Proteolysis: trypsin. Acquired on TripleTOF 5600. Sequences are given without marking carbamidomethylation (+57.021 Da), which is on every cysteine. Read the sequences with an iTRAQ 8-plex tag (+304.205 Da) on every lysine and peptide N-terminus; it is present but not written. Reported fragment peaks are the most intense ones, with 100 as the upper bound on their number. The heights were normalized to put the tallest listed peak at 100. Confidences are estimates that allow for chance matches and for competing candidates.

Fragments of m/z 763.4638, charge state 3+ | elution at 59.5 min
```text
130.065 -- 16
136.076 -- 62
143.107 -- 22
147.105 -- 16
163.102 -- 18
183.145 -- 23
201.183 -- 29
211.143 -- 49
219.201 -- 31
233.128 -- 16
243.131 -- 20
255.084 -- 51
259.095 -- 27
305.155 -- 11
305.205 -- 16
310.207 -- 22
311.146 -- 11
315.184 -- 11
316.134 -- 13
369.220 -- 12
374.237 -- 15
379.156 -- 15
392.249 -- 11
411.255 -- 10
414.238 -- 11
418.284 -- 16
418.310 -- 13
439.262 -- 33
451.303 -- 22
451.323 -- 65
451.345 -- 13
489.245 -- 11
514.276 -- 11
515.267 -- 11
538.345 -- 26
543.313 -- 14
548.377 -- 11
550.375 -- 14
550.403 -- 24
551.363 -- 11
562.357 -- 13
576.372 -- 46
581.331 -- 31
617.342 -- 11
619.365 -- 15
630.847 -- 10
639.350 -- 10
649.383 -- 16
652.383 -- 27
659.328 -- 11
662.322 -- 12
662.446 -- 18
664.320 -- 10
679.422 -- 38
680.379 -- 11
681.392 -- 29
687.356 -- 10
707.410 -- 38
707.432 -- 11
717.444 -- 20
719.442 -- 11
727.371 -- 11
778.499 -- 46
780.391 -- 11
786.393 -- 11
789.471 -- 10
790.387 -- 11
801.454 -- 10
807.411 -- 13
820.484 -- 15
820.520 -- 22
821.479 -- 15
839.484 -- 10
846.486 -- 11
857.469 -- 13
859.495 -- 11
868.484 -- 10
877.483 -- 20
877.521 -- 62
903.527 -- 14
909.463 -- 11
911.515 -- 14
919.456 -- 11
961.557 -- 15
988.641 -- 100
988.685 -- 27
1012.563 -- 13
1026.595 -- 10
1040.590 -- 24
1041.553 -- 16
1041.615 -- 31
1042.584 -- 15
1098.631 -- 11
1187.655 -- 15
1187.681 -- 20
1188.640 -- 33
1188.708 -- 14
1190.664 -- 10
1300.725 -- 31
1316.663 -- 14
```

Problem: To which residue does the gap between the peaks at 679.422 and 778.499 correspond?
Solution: The spacing of 99.077 matches valine (V), whose residue mass is 99.068.

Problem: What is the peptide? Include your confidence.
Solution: SLAMIGYFIPLVEVK
Conf.: confident
Close rivals: -

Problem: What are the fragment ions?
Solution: 136.076 imm(Y) | 392.249 b1 | 451.323 y1 | 548.377 a3 | 551.363 y7 2+ | 576.372 b3 | 679.422 y3 | 707.410 b4 | 778.499 y4 | 820.484 b5 | 859.495 b6-H2O | 877.521 b6 | 988.641 y6 | 1040.590 b7 | 1187.655 b8 | 1300.725 b9

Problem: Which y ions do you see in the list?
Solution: y1, y3, y4, y6 and y7.

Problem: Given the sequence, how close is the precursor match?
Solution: Compared with the calculated m/z (763.4565), the error amounts to +9.6 ppm.

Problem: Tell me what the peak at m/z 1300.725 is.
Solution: The peak at m/z 1300.725 is the ion b9, which here means the first 9 residues (SLAMIGYFI), charge 1+.